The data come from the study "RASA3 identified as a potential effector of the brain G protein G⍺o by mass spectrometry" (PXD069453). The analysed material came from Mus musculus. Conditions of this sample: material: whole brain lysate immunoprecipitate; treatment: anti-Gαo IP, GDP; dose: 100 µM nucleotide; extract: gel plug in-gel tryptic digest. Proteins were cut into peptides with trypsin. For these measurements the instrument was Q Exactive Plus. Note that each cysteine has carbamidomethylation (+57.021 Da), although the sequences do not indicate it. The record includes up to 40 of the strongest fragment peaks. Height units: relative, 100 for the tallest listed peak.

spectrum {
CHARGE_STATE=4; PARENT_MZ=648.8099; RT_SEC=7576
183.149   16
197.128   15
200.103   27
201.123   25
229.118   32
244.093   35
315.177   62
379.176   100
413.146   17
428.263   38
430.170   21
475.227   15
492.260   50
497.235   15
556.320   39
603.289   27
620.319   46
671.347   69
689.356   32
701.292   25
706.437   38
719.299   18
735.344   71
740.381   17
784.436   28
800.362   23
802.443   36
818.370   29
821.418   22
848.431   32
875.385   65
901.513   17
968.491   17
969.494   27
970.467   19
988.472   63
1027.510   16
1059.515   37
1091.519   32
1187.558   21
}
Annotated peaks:
379.176 y3 +GM[+15.9949]R
492.260 y4 +L
620.319 y5 +Q
735.344 y6 +D
848.431 y7 +L
1091.519 y9 +DQ
719.299 b6
818.370 b7 +V
875.385 b8 +G
988.472 b9 +L
1059.515 b10 +A
1187.558 b11 +Q
315.177 y3-CH4SO
428.263 y4-CH4SO
475.227 y4-NH3
556.320 y5-CH4SO
603.289 y5-NH3
671.347 y6-CH4SO
784.436 y7-CH4SO
1027.510 y9-CH4SO
701.292 b6-H2O
800.362 b7-H2O
970.467 b9-H2O
200.103 internal-AQ
201.123 internal-TV
229.118 internal-LD
244.093 internal-DQ
430.170 internal-QWD
Match: YTEHSTVGLAQQWDQLDQLGM[+15.9949]R
Estimated confidence: confident, 99%
Calculated monoisotopic mass: 2591.2075 Da
Precursor error: +1.2 ppm
Protein's organism: Mus musculus
Stretches of unproven order: Y1-T6, Q12-W13, D14-Q15, G20-R22